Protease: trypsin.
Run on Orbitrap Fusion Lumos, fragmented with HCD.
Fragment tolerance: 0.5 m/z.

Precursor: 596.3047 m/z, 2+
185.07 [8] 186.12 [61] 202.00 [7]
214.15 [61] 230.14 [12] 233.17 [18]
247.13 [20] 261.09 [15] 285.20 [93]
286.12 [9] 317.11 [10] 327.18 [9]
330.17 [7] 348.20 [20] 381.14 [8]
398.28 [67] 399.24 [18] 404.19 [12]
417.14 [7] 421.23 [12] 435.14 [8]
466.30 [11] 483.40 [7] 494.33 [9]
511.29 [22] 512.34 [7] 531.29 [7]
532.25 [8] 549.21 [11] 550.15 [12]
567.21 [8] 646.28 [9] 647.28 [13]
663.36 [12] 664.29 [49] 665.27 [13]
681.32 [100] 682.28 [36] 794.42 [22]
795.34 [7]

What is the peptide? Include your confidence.
NVALLPYSSNN
Estimated confidence: 0.99
Close rivals: none

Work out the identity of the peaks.
a2 (186.12), b2 (214.15), y2-NH3 (230.14), y2 (247.13), b3 (285.20), y3-NH3 (317.11), b4-NH3 (381.14), b4 (398.28), b4 M+1 (399.24), y4-NH3 (404.19), y4 (421.23), a5 (483.40), b5-NH3 (494.33), b5 (511.29), b5 M+1 (512.34), y5-NH3 (567.21), y6-NH3 (664.29), y6-NH3 M+1 (665.27), y6 (681.32), y6 M+1 (682.28), y7 (794.42), y7 M+1 (795.34)